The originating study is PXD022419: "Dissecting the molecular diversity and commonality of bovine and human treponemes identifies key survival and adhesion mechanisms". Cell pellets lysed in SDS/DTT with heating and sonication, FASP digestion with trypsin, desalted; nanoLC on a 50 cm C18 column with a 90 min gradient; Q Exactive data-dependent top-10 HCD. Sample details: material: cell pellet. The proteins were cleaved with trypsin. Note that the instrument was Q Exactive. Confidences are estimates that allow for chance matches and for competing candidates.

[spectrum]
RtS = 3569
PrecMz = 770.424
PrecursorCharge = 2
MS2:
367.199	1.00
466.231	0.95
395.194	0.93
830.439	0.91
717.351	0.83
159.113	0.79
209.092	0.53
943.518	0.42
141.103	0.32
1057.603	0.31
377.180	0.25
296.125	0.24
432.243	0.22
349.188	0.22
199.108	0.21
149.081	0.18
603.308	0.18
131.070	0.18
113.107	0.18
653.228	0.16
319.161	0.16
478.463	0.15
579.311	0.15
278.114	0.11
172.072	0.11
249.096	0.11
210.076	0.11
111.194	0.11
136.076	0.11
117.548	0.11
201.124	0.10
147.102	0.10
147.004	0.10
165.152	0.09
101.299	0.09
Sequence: EPSVALIINGNLGDK, good, 90%
Calculated mass: 1538.8304 Da | Intensity explained: 55% | Precursor neutral mass: 1538.833 Da
Annotated peaks: 172.07: int(NG), 199.11: a2, 209.09: b2-H2O, 296.13: b3-H2O, 319.16: y3, 395.19: b4-H2O, 432.24: y4, 466.23: b5-H2O, 579.31: b6-H2O, 603.31: y6, 717.35: y7, 830.44: y8, 943.52: y9